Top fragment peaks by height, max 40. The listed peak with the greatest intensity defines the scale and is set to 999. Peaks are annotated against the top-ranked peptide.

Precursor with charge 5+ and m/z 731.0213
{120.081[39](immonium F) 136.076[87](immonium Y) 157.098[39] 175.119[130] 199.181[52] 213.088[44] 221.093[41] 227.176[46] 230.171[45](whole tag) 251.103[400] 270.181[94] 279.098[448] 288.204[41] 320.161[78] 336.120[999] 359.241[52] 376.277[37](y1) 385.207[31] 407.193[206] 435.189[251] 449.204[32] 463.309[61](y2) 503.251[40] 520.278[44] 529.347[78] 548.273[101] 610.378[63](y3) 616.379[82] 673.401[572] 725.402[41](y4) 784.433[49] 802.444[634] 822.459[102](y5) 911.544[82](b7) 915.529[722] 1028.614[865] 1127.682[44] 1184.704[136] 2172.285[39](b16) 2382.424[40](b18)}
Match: (tmt)-VLGESPVPHTVLNLK(tmt)EPLYVGGAPDFSK(tmt) [90%]
Mods: a TMT 6/10/11-plex tag on the N-terminus, a TMT 6/10/11-plex tag on K15 and a TMT 6/10/11-plex tag on K28
Calculated mass: 3650.0692 Da
Precursor mass error: +0.2 ppm
Cleavages seen: 8 of 27
Source protein: Isoform 6 of Agrin (AGRN, O00468-6)
Location: 1746-1773
Neutral mass: 3650.070 Da

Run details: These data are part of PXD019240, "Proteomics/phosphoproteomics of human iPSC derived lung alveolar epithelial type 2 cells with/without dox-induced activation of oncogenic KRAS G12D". Material from Homo sapiens was analysed. Proteolysis: trypsin. The mass spectrometer was Q Exactive HF-X. Peaks come from MaxQuant's processed lists, in which most multiply charged fragments are given as 1+.